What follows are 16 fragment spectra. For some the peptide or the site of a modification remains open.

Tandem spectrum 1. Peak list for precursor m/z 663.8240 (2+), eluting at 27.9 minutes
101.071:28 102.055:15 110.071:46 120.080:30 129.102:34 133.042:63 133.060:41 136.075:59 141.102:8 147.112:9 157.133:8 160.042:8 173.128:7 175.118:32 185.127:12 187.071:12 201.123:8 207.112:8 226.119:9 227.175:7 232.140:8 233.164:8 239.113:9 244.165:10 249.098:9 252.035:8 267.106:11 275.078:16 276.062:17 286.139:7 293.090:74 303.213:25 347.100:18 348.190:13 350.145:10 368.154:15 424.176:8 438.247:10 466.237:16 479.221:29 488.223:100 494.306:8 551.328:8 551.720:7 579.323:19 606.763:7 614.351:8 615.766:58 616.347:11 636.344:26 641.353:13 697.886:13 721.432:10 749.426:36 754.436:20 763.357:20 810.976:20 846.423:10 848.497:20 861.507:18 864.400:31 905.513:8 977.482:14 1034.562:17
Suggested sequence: VTQHLGIVGEC[+57.0215]N
Chance of being right: 0.99
Not ruled out: none in contention
Fragment assignments: 133.060 y1; 293.090 y2; 201.123 b2; 466.237 b4; 579.323 b5; 636.344 b6; 749.426 b7; 848.497 b8; 905.513 b9; 1034.562 b10; 275.078 y2-H2O; 276.062 y2-NH3; 173.128 a2; 438.247 a4; 551.328 a5; 721.432 a7; 286.139 int. VGE; 347.100 int. GEC[+57.0215]; 101.071 imm(Q); 102.055 imm(E); 110.071 imm(H); 133.042 imm(C(cam))

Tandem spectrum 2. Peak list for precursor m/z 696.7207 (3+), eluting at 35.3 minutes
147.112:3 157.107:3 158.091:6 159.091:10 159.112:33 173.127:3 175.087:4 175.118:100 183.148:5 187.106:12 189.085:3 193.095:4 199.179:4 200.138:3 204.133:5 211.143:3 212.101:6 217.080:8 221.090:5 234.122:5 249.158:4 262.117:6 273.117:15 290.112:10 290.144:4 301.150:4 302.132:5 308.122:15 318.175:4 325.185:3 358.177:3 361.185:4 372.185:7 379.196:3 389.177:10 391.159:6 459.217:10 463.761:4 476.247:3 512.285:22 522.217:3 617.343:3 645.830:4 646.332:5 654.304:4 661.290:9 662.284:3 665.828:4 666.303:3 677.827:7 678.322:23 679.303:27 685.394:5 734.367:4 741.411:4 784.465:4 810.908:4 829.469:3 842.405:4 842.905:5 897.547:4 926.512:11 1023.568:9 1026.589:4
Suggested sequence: no peptide assigned

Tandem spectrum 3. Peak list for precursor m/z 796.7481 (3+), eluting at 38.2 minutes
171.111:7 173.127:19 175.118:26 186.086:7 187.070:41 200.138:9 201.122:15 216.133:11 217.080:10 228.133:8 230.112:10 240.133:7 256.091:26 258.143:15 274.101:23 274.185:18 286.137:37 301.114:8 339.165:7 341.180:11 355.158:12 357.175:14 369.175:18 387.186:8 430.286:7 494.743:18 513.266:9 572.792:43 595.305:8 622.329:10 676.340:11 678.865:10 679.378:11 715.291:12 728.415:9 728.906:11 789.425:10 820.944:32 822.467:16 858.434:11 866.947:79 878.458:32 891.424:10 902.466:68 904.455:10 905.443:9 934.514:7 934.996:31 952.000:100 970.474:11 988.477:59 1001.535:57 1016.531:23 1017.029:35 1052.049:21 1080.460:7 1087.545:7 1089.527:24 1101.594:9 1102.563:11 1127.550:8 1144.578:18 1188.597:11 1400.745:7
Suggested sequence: unassigned

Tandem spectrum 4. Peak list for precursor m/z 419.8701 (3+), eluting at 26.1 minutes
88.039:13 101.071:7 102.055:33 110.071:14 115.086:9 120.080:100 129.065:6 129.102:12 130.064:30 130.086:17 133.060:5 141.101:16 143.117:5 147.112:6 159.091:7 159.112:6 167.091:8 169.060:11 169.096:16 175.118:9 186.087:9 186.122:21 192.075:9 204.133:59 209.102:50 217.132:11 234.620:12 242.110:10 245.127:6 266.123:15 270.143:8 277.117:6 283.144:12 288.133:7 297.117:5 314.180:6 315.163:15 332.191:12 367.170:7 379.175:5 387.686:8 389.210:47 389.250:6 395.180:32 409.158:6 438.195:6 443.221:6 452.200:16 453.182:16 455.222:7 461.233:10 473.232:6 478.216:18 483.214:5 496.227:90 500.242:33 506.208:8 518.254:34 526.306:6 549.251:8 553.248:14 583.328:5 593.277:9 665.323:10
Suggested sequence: AHWTPFEGQK[+57.0215]
Chance of being right: 0.45
Not ruled out: AHWTPFE[+57.0215]GQK (0.10); another sequence or form (0.45)
The site of the modification is ambiguous.
Fragment assignments for the first candidate: 204.133 y1; 332.191 y2; 389.210 y3; 518.254 y4; 665.323 y5; 209.102 b2; 395.180 b3; 496.227 b4; 593.277 b5; 186.122 y1-H2O; 314.180 y2-H2O; 315.163 y2-NH3; 500.242 y4-H2O; 478.216 b4-H2O; 186.087 int. GQ; 217.132 int. PF-CO; 245.127 int. PF; 277.117 int. FE; 288.133 int. WT; 101.071 imm(Q); 102.055 imm(E); 110.071 imm(H); 120.080 imm(F); 159.091 imm(W)

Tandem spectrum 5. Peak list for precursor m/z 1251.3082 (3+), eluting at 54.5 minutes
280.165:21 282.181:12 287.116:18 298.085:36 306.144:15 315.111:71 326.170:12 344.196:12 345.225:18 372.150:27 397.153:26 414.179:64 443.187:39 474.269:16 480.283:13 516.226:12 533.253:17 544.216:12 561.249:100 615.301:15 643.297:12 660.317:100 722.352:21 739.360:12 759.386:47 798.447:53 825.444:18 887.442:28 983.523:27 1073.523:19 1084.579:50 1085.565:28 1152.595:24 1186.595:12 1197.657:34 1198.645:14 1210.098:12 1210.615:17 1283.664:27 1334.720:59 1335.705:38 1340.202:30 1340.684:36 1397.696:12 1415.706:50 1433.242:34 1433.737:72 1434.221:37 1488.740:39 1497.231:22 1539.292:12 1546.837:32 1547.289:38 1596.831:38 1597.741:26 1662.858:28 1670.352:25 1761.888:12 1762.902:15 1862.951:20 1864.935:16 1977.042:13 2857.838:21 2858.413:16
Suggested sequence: [+57.0215]-C[+57.0215]PVFVVQWLFDEAQLTVDNVHLTGQPVQEGLR
Chance of being right: 0.55
Not ruled out: another sequence or form (0.45)
Fragment assignments: 345.225 y3; 474.269 y4; 798.447 y7; 983.523 y9; 1084.579 y10; 1197.657 y11; 1334.720 y12; 1662.858 y15; 1862.951 y17; 1152.595 y21²⁺; 1210.098 y22²⁺; 1283.664 y23²⁺; 1340.202 y24²⁺; 1433.242 y25²⁺; 1497.231 y26²⁺; 315.111 b2; 414.179 b3; 561.249 b4; 660.317 b5; 759.386 b6; 887.442 b7; 1073.523 b8; 1186.595 b9; 1488.740 y26-NH3²⁺; 287.116 a2; 533.253 a4; 344.196 int. PVF; 1433.737 y25²⁺ M+1

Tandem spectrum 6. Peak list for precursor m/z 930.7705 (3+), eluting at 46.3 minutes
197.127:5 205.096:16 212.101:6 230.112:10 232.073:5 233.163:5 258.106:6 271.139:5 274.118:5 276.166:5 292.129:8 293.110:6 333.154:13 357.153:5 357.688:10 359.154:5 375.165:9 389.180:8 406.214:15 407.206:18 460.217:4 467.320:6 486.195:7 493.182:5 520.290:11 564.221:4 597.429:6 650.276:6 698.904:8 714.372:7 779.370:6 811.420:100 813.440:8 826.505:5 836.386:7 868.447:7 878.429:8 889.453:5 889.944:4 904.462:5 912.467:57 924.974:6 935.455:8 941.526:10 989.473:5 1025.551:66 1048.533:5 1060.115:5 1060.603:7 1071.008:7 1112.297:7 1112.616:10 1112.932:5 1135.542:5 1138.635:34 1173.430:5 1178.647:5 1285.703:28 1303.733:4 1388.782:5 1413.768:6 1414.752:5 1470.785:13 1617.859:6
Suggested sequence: FGSTQEYEAC[+57.0215]FGQFILTPH[+57.0215]IMTR
Chance of being right: 0.90
Not ruled out: none in contention
Fragment assignments: 276.166 y2; 407.206 y3; 520.290 y4; 714.372 y5; 357.688 y5²⁺; 811.420 y6; 406.214 y6²⁺; 912.467 y7; 1025.551 y8; 1138.635 y9; 1285.703 y10; 1413.768 y11; 1470.785 y12; 1617.859 y13; 889.453 y14²⁺; 924.974 y15²⁺; 989.473 y16²⁺; 1071.008 y17²⁺; 1135.542 y18²⁺; 205.096 b2; 292.129 b3; 650.276 b6; 1173.430 b10; 274.118 b3-H2O; 375.165 b4-H2O; 212.101 int. TQ-H2O; 230.112 int. TQ; 232.073 int. AC[+57.0215]; 258.106 int. QE; 293.110 int. EY; 333.154 int. FGQ; 359.154 int. TQE; 493.182 int. C[+57.0215]FGQ

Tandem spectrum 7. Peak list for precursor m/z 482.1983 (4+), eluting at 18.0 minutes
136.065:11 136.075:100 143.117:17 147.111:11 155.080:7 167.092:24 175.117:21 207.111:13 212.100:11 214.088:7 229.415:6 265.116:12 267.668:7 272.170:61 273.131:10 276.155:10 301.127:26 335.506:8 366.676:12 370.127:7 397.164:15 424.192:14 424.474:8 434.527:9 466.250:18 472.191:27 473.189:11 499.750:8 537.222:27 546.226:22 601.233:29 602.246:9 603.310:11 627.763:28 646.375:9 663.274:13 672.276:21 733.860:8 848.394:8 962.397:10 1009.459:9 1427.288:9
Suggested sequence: HYNGEAYEDDEHH[+57.0215]PR
Chance of being right: 0.75
Not ruled out: another sequence or form (0.25)
Fragment assignments: 175.117 y1; 272.170 y2; 466.250 y3; 603.310 y4; 366.676 y5²⁺; 424.192 y6²⁺; 962.397 y7; 546.226 y8²⁺; 627.763 y9²⁺; 663.274 y10²⁺; 301.127 b2; 472.191 b4; 601.233 b5; 672.276 b6; 473.189 y7-NH3²⁺; 537.222 y8-H2O²⁺; 397.164 b3-H2O; 273.131 a2; 136.075 imm(Y)

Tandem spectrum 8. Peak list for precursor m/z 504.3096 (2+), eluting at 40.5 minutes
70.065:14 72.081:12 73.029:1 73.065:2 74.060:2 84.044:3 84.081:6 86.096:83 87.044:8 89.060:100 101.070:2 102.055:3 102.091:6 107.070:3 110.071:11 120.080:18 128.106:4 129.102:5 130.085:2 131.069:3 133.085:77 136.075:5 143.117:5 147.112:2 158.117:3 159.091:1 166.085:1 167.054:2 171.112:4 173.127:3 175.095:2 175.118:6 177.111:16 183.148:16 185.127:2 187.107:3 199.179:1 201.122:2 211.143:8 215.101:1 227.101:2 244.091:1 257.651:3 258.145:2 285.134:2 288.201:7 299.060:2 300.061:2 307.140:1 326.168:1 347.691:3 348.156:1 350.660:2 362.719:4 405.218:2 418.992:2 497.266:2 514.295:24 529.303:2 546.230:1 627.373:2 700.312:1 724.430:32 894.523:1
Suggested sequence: no reliable match

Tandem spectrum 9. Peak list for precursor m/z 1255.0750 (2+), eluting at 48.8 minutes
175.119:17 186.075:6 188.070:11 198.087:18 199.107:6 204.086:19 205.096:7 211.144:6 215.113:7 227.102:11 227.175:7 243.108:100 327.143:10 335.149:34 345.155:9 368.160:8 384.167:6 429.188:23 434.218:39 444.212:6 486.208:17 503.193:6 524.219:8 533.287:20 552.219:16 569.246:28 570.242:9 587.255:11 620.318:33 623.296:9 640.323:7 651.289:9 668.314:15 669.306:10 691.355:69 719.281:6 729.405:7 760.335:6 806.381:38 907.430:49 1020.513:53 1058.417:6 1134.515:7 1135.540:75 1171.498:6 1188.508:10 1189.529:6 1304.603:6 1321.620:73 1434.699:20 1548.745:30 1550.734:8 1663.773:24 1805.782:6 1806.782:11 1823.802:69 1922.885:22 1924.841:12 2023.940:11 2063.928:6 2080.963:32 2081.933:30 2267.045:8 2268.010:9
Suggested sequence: [+57.0215]-GQWGTVC[+57.0215]DNLWDLTDASVVC[+57.0215]R
Chance of being right: 0.65
Not ruled out: another sequence or form (0.35)
Fragment assignments: 175.119 y1; 335.149 y2; 434.218 y3; 533.287 y4; 620.318 y5; 691.355 y6; 806.381 y7; 907.430 y8; 1020.513 y9; 1135.540 y10; 1321.620 y11; 1434.699 y12; 1548.745 y13; 1663.773 y14; 1823.802 y15; 1922.885 y16; 243.108 b2; 429.188 b3; 486.208 b4; 587.255 b5; 1188.508 b10; 1304.603 y11-NH3; 1805.782 y15-H2O; 1806.782 y15-NH3; 2063.928 y18-NH3; 1189.529 y20-NH3²⁺; 569.246 b5-H2O; 668.314 b6-H2O; 215.113 a2; 327.143 int. WGT-H2O; 345.155 int. WGT; 503.193 int. C[+57.0215]DNL

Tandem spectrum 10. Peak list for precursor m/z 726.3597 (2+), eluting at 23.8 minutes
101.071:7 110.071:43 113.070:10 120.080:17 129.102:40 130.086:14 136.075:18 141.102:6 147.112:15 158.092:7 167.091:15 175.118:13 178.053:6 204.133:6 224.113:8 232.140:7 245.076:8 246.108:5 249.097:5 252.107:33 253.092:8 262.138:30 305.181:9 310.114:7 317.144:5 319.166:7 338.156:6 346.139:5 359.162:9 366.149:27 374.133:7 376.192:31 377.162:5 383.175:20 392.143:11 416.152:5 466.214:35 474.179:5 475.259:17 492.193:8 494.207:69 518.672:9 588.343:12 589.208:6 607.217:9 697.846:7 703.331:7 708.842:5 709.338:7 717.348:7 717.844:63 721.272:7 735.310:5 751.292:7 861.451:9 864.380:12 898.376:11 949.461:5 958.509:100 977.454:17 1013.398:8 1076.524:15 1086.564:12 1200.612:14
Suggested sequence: GH[+57.0215]NQPC[+57.0215]LLVGSGR
Chance of being right: 0.40
Not ruled out: [+57.0215]-GHNQPC[+57.0215]LLVGSGR (0.30); another sequence or form (0.30)
The site of the modification is ambiguous.
Fragment assignments for the first candidate: 175.118 y1; 232.140 y2; 376.192 y4; 475.259 y5; 588.343 y6; 861.451 y8; 958.509 y9; 1086.564 y10; 1200.612 y11; 697.846 y12²⁺; 252.107 b2; 366.149 b3; 494.207 b4; 751.292 b6; 864.380 b7; 977.454 b8; 1076.524 b9; 158.092 y1-NH3; 359.162 y4-NH3; 224.113 a2; 338.156 a3; 466.214 a4; 949.461 a8; 717.348 parent-H2O²⁺; 717.844 parent-NH3²⁺; 101.071 imm(Q); 110.071 imm(H)

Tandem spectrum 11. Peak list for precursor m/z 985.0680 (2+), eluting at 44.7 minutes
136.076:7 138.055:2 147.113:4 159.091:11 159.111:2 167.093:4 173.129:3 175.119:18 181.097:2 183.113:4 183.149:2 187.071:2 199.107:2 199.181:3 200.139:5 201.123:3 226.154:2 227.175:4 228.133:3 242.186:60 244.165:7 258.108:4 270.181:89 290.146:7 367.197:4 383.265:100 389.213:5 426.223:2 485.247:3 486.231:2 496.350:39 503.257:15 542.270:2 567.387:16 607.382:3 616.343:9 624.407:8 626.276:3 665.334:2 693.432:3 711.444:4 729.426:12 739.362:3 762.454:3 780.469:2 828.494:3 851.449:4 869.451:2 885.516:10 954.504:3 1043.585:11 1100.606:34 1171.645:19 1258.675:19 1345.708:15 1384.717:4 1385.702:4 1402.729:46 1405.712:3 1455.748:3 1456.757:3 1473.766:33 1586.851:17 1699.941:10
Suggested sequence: [+57.0215]-VLLLAGSSAGGTGVLLNVDR
Chance of being right: 0.40
Not ruled out: another sequence or form (0.60)
Fragment assignments: 175.119 y1; 290.146 y2; 389.213 y3; 503.257 y4; 616.343 y5; 729.426 y6; 828.494 y7; 885.516 y8; 1043.585 y10; 1100.606 y11; 1171.645 y12; 1258.675 y13; 1345.708 y14; 1402.729 y15; 1473.766 y16; 1586.851 y17; 1699.941 y18; 270.181 b2; 383.265 b3; 496.350 b4; 567.387 b5; 624.407 b6; 711.444 b7; 485.247 y4-H2O; 486.231 y4-NH3; 1384.717 y15-H2O; 1385.702 y15-NH3; 1455.748 y16-H2O; 693.432 b7-H2O; 780.469 b8-H2O; 242.186 a2; 199.181 int. LL-CO; 200.139 int. LN-CO; 227.175 int. LL; 228.133 int. LN; 1456.757 y16-H2O M+1

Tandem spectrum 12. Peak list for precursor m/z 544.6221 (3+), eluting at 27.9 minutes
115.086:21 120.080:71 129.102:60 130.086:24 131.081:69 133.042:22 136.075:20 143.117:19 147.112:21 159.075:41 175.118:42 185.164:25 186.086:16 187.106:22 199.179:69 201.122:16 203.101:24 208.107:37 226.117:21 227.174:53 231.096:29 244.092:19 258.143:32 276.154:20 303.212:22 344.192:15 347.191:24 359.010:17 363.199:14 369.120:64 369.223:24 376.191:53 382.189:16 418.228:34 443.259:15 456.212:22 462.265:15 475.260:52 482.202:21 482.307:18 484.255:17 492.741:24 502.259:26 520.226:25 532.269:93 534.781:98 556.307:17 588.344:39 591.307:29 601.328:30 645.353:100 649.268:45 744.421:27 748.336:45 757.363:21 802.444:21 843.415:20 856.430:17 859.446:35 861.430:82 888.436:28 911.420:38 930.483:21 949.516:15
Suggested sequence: SATK[+114.0317]VTADVINAAEK
Chance of being right: 0.85
Not ruled out: another sequence or form (0.15)
Fragment assignments: 147.112 y1; 276.154 y2; 347.191 y3; 418.228 y4; 532.269 y5; 645.353 y6; 744.421 y7; 859.446 y8; 930.483 y9; 159.075 b2; 129.102 y1-H2O; 130.086 y1-NH3; 258.143 y2-H2O; 131.081 a2

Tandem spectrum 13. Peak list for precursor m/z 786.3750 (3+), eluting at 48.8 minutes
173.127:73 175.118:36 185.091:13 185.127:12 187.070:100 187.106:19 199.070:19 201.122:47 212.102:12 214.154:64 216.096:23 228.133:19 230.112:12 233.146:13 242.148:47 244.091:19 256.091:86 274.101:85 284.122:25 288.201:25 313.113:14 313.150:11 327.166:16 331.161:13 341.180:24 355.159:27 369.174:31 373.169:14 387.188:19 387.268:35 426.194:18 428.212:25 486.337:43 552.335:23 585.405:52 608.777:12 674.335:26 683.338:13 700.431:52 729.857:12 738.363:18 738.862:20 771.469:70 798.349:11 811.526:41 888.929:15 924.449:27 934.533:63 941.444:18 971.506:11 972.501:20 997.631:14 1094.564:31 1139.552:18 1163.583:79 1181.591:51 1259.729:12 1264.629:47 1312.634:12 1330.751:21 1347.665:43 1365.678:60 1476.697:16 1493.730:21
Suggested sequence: GESLAD[+57.0215]SVQTMSC[+57.0215]YADVVVLR
Chance of being right: 0.65
Not ruled out: another sequence or form (0.35)
Fragment assignments: 175.118 y1; 288.201 y2; 387.268 y3; 486.337 y4; 585.405 y5; 700.431 y6; 771.469 y7; 934.533 y8; 1094.564 y9; 1181.591 y10; 1312.634 y11; 187.070 b2; 274.101 b3; 387.188 b4; 1163.583 y10-H2O; 941.444 y16-H2O²⁺; 256.091 b3-H2O; 369.174 b4-H2O; 173.127 int. SL-CO; 185.127 int. LA; 187.106 int. SV; 201.122 int. SL; 212.102 int. QT-H2O; 216.096 int. AD[+57.0215]-CO; 228.133 int. VQ; 230.112 int. QT; 244.091 int. AD[+57.0215]

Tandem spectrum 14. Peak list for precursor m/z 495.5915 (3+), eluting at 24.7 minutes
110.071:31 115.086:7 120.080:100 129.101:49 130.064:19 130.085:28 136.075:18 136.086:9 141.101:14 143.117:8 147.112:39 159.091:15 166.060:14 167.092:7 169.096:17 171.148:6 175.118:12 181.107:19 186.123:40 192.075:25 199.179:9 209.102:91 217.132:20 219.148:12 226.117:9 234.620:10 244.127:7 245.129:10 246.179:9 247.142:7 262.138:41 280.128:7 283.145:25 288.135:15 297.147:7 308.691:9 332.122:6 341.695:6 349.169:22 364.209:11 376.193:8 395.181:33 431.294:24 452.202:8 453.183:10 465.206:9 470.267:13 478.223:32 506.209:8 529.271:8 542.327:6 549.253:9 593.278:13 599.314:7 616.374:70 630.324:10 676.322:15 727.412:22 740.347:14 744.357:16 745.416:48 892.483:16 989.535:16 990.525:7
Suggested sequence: AHWTPFEGQK[+57.0215]VK
Chance of being right: 0.90
Not ruled out: none in contention
Fragment assignments: 147.112 y1; 246.179 y2; 431.294 y3; 616.374 y5; 308.691 y5²⁺; 745.416 y6; 892.483 y7; 989.535 y8; 209.102 b2; 395.181 b3; 593.278 b5; 740.347 b6; 129.101 y1-H2O; 130.085 y1-NH3; 542.327 y4-NH3; 727.412 y6-H2O; 364.209 y6-H2O²⁺; 630.324 y10-NH3²⁺; 288.135 b5-H2O²⁺; 181.107 a2; 217.132 int. PF-CO; 245.129 int. PF; 470.267 int. GQK[+57.0215]V; 110.071 imm(H); 120.080 imm(F); 159.091 imm(W)

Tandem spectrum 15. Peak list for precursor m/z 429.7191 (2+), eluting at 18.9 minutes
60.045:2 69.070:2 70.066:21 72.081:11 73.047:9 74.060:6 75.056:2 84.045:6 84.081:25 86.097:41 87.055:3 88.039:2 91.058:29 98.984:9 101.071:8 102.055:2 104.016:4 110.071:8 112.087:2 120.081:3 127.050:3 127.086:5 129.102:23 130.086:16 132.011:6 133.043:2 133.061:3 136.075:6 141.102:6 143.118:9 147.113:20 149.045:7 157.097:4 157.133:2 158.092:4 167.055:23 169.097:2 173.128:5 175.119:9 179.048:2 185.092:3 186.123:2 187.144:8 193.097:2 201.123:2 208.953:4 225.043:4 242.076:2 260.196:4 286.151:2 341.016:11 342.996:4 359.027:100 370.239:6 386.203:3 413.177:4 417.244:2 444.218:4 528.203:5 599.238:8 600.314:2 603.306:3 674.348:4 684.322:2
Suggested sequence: SPAE[+57.0215]IER
Chance of being right: 0.70
Not ruled out: another sequence or form (0.30)
Fragment assignments: 175.119 y1; 417.244 y3; 603.306 y4; 674.348 y5; 386.203 y6²⁺; 185.092 b2; 684.322 b6; 158.092 y1-NH3; 286.151 y2-H2O; 60.045 a1; 157.097 a2; 70.066 imm(P); 84.045 imm(E-H2O); 86.097 imm(L/I); 102.055 imm(E); 112.087 imm(R-NH3)

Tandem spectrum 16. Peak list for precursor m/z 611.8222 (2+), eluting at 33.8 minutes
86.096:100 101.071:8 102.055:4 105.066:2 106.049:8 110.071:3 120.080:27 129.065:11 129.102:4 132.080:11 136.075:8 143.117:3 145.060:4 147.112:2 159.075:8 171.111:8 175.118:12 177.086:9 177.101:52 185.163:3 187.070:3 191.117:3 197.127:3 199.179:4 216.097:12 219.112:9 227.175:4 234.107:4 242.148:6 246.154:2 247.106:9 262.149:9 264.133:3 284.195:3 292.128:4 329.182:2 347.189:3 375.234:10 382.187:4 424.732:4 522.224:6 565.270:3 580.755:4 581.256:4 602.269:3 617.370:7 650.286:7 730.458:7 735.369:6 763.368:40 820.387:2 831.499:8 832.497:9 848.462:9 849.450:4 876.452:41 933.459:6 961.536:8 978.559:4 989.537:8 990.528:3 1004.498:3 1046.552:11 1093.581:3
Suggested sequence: YRSDGALLLGAS
Chance of being right: 0.99
Not ruled out: none in contention
Fragment assignments: 106.049 y1; 177.086 y2; 234.107 y3; 347.189 y4; 522.224 b4; 650.286 b6; 763.368 b7; 382.187 b7²⁺; 876.452 b8; 989.537 b9; 1046.552 b10; 159.075 y2-H2O; 216.097 y3-H2O; 329.182 y4-H2O; 735.369 a7; 848.462 a8; 961.536 a9; 101.071 int. GA-CO; 129.065 int. GA; 143.117 int. LG-CO; 171.111 int. LG; 199.179 int. LL-CO; 227.175 int. LL; 242.148 int. GAL; 284.195 int. LLG; 86.096 imm(L/I); 136.075 imm(Y)

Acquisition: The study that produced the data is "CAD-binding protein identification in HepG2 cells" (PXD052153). The sample was prepared from Homo sapiens. Sample conditions: strain: HepG2; material: cell lysate; genotype: stable expression of FLAG-tagged CAD; treatment: pull-down with bait FLAG-CAD; extract: anti-FLAG M2 affinity purification, on-bead tryptic digest. Proteolysis was carried out with trypsin. Instrument: Q Exactive; fragmentation: HCD.